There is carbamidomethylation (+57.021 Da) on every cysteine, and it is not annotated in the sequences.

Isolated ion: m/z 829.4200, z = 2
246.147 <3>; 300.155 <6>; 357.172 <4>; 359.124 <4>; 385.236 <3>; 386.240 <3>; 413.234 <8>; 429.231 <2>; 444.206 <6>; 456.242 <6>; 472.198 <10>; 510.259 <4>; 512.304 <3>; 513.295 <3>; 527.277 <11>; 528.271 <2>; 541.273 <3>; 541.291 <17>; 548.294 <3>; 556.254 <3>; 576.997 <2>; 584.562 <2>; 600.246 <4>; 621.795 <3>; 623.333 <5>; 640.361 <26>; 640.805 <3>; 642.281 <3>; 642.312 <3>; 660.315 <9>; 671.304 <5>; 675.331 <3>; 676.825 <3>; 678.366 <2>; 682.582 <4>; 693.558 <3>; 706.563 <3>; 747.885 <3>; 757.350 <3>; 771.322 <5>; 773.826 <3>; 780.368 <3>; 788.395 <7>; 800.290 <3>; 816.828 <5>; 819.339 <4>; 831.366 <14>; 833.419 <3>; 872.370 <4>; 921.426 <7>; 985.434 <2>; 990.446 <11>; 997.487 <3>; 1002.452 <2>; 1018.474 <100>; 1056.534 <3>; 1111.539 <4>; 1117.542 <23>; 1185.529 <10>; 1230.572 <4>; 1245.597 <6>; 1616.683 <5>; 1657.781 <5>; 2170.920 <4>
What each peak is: b3 (300.155), internal DIQ (357.172), b4 (413.234), internal DIQV (456.242), a5 (513.295), b5 (541.291), b6-17 (623.333), b6 (640.361), internal PNFPAD (642.281), y6-18 (642.312), y6 (660.315), y8 (921.426), y9 (1018.474), y10 (1117.542), y11 (1245.597)
Putative peptide: ALDIQVPNFPADETK (high, 90%)
Chemical formula: C74H116N18O25
Theoretical neutral mass: 1656.8359 Da
Explained intensity: 53%
Bonds covered: 6 of 14
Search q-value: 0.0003
Protein: Glutamine--tRNA ligase (QARS1, Q3MHH4)
Protein's organism: Bos taurus
Observed mass: 1656.825 Da

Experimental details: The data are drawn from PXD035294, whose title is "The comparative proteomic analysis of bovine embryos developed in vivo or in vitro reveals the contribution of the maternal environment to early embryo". The sample is from Bos taurus. The study compares the proteome of bovine embryos developed in vivo (recovered from superovulated, inseminated donors) with embryos produced in vitro, to assess the maternal contribution to early development. Pools of 4 grade-1 embryos at five stages (4-6 cell, 8-12 cell, morula, compact morula, blastocyst) were analysed by label-free quantitative nanoLC-MS/MS, with 3-4 pools per origin and stage. Digestion enzyme: trypsin. The peptides were measured on timsTOF.